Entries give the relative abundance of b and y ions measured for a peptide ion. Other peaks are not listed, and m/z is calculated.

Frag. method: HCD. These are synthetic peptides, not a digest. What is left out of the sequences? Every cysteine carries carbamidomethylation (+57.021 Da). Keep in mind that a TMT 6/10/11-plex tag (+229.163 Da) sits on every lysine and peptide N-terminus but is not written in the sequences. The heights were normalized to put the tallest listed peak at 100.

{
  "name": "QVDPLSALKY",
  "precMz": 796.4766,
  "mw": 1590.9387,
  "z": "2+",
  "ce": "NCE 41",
  "peaks": [[358.229,67,"b(1)"],[457.297,20,"b(2)"],[539.339,27,"y(2)"],[572.324,100,"b(3)"],[652.423,14,"y(3)"],[669.377,4,"b(4)"],[705.940,4,"b(9)(2+)"],[723.460,10,"y(4)"],[782.461,6,"b(5)"],[810.492,13,"y(5)"],[869.493,7,"b(6)"],[923.576,2,"y(6)"],[940.530,5,"b(7)"],[1020.629,32,"y(7)"],[1053.614,5,"b(8)"],[1135.656,3,"y(8)"],[1234.724,2,"y(9)"]]
}

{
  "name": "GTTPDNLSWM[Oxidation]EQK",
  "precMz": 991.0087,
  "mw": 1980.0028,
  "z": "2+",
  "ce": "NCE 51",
  "peaks": [[287.192,81,"b(1)"],[376.276,39,"y(1)"],[388.239,100,"b(2)"],[489.287,64,"b(3)"],[504.334,18,"y(2)"],[633.377,7,"y(3)"],[701.367,65,"b(5)"],[797.393,4,"y(11)(2+)"],[815.410,36,"b(6)"],[928.494,5,"b(7)"],[1015.526,2,"b(8)"]]
}

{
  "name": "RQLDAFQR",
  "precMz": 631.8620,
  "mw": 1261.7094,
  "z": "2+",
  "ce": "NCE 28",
  "peaks": [[175.119,78,"y(1)"],[303.178,5,"y(2)"],[371.724,19,"b(4)(2+)"],[386.271,14,"b(1)"],[407.243,7,"b(5)(2+)"],[450.246,3,"y(3)"],[480.777,4,"b(6)(2+)"],[514.330,3,"b(2)"],[521.283,100,"y(4)"],[544.806,16,"b(7)(2+)"],[627.414,4,"b(3)"],[636.310,6,"y(5)"],[742.441,73,"b(4)"],[749.394,7,"y(6)"],[813.478,7,"b(5)"],[877.453,15,"y(7)"],[960.546,9,"b(6)"],[1088.605,23,"b(7)"]]
}